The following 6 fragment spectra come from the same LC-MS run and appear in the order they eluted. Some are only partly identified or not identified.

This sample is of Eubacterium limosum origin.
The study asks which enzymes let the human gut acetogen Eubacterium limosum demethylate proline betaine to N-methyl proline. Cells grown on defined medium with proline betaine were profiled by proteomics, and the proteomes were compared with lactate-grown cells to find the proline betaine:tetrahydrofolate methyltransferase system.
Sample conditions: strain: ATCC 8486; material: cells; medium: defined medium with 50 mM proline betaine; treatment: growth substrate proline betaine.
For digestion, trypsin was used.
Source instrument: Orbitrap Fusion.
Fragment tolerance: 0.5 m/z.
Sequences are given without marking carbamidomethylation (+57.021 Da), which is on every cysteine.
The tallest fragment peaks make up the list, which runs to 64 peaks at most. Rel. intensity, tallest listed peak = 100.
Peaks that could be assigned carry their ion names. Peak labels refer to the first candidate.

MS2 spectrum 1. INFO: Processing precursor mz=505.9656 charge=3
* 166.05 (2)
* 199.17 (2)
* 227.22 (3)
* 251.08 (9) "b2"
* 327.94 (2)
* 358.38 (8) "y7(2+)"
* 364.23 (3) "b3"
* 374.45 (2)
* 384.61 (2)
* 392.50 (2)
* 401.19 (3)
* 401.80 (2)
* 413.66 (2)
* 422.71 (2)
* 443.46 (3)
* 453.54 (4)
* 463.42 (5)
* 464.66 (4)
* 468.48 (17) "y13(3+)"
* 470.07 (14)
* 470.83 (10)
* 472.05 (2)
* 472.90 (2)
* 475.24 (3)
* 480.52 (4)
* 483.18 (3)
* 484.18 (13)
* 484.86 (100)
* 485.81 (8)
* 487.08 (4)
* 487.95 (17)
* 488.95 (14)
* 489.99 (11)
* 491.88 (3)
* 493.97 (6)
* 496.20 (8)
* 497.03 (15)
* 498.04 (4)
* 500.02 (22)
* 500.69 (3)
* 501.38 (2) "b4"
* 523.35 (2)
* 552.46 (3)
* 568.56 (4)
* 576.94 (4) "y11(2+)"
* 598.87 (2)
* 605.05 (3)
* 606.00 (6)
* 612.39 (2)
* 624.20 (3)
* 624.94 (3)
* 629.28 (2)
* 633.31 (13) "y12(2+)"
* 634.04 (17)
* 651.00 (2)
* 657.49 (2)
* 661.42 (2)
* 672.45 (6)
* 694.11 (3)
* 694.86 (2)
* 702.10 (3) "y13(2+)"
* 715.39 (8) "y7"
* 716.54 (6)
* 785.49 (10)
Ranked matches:
1. IHIHTAKPGMIIGK | 90%

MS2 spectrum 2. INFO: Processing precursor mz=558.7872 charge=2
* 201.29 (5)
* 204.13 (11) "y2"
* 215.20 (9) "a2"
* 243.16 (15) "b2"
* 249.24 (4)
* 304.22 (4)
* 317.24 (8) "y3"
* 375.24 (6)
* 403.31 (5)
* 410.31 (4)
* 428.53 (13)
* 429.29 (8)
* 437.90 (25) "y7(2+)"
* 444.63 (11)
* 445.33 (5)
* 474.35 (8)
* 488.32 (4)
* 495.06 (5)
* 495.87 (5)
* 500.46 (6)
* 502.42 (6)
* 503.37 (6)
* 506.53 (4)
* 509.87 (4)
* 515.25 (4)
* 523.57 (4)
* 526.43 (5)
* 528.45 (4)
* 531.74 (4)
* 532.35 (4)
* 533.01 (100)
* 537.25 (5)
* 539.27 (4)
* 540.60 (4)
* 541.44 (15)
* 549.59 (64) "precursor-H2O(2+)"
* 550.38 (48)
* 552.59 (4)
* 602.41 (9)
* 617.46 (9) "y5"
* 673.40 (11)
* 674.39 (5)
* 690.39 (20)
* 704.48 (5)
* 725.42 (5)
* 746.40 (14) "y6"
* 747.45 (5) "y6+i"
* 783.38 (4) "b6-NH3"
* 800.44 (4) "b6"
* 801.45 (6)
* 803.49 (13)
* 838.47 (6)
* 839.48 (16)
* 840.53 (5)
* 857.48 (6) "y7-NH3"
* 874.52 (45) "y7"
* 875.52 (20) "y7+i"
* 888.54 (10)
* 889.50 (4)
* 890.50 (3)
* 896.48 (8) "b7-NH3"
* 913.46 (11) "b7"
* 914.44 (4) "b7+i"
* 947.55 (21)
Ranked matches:
1. LEQENWIGK | 99%

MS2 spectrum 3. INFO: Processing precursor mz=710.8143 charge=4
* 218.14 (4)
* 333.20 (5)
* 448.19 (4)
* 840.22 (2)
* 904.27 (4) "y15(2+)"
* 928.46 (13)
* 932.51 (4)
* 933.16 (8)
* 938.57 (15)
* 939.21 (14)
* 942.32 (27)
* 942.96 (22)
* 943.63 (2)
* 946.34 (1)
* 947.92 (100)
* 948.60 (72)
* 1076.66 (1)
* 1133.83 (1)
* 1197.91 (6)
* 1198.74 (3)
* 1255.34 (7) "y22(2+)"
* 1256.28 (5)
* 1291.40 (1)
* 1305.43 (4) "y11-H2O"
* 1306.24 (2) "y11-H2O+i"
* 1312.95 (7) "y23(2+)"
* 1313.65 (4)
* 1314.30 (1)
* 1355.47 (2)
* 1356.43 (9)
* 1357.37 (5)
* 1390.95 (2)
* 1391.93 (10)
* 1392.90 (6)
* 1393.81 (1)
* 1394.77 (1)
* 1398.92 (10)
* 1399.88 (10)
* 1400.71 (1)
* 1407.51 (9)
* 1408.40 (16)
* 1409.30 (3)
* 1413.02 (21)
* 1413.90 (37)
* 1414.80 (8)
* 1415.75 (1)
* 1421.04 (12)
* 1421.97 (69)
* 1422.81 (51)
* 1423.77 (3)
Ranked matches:
1. DTDEEAVSDAEIIEEEETKDKDDSK | 60%
2. something else | 40%

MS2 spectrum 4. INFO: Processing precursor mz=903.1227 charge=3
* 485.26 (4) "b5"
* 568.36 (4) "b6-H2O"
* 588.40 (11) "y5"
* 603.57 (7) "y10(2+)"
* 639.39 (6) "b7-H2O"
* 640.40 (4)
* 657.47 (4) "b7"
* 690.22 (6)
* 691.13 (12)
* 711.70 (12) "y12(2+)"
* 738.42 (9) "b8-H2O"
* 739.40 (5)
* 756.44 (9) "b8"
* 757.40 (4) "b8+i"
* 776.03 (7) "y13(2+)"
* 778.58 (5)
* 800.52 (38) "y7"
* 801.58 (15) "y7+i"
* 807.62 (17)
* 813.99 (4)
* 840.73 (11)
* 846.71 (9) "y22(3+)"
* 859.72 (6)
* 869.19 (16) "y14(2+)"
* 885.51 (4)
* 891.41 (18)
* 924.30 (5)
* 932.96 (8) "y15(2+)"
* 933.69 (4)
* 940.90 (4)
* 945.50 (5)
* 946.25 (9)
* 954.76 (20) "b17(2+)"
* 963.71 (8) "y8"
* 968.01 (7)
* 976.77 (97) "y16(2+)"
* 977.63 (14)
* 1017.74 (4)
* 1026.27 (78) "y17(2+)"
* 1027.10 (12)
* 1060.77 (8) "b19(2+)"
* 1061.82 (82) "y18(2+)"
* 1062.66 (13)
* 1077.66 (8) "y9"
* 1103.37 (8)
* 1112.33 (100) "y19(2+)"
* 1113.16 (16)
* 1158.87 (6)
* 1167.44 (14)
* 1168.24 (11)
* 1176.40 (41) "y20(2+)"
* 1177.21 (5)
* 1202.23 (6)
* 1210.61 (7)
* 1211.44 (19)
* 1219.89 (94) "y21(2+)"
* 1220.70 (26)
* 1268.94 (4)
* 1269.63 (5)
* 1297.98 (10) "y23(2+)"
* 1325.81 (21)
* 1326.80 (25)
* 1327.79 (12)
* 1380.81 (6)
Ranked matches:
1. LGVSQTAVSQWETDKNYPDINTIK | 99%

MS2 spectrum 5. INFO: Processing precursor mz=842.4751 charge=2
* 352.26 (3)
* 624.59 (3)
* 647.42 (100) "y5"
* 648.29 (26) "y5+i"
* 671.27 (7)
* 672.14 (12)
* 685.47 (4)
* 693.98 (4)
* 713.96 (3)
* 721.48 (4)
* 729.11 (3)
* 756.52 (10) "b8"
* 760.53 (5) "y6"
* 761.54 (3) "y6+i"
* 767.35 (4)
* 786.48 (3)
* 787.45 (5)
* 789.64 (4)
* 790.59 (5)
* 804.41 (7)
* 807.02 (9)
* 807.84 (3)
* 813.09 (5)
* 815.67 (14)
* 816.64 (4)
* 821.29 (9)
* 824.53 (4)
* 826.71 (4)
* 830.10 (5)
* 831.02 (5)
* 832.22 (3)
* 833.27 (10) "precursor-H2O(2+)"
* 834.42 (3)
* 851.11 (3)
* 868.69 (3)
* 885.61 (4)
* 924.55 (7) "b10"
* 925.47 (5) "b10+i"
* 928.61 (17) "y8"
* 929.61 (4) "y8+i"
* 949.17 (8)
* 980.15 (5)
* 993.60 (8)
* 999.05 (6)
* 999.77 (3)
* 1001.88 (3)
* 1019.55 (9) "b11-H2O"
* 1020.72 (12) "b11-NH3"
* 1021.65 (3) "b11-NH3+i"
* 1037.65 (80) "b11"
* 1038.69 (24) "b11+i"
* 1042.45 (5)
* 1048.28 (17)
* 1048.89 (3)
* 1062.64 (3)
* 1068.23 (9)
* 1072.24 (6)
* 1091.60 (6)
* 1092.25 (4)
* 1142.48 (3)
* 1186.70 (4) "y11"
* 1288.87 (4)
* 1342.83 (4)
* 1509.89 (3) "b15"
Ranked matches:
1. LVIATGSNPAIPDLFR | 90%

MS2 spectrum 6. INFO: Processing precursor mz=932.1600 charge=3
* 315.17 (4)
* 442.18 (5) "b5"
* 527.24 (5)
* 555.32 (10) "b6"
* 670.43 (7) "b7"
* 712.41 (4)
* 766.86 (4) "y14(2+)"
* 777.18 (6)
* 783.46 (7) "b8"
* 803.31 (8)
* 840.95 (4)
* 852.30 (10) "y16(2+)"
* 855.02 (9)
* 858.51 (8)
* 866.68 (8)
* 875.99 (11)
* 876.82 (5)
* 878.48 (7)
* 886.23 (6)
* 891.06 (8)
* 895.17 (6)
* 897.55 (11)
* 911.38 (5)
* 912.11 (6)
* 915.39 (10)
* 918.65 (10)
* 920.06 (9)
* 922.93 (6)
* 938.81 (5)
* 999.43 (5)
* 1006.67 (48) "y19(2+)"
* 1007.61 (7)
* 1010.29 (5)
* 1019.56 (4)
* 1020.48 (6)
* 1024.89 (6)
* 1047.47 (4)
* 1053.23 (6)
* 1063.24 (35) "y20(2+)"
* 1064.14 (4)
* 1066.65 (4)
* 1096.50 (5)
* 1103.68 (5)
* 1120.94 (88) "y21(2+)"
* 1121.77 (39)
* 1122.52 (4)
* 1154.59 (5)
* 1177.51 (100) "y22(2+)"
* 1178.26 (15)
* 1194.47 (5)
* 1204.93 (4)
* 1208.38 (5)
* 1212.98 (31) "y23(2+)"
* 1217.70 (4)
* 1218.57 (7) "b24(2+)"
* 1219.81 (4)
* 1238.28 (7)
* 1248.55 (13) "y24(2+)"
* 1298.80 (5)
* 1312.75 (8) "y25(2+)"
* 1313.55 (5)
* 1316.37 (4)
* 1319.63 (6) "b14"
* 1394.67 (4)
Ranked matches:
1. AVEAAIDLPLVVAGCNNAEKDGDLLVK | 90%